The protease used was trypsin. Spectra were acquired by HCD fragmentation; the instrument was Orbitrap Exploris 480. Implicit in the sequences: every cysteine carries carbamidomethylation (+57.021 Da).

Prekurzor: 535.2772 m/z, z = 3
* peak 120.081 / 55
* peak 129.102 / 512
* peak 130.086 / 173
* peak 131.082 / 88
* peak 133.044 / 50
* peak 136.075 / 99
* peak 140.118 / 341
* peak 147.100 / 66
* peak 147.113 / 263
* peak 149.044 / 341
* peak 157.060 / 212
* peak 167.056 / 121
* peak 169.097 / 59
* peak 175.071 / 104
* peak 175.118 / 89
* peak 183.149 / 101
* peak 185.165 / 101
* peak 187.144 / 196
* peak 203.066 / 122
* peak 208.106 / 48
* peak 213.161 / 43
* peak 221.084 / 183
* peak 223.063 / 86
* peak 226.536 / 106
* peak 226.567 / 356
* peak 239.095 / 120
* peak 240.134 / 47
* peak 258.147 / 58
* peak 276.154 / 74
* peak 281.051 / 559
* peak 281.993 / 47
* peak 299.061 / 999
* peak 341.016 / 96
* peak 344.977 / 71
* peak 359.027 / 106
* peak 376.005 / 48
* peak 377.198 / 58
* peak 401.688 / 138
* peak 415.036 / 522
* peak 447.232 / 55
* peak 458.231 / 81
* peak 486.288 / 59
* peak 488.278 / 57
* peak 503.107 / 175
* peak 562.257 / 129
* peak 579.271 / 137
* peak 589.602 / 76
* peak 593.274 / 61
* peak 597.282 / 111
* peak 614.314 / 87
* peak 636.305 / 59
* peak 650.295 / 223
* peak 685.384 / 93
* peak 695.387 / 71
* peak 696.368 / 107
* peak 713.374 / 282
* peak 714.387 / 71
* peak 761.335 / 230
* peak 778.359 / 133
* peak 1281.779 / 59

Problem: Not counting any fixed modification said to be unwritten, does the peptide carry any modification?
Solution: Modifications to report: none.

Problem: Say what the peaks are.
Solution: 129.102 (y1-H2O); 130.086 (y1-NH3); 147.113 (y1); 258.147 (y2-H2O); 276.154 (y2); 377.198 (y3); 593.274 (y5); 597.282 (b5-NH3); 614.314 (b5); 650.295 (y6); 685.384 (a6); 696.368 (b6-NH3); 713.374 (b6); 761.335 (y7-NH3); 778.359 (y7)

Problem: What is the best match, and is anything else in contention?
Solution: KIEENVLQGSETEK
Posterior probability: 0.99

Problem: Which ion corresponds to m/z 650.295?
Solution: m/z 650.295 corresponds to y6, i.e. the last 6 residues (GSETEK), charge 1+.

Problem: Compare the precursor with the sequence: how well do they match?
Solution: The m/z should be 535.2773 in theory, so the error is -0.2 ppm.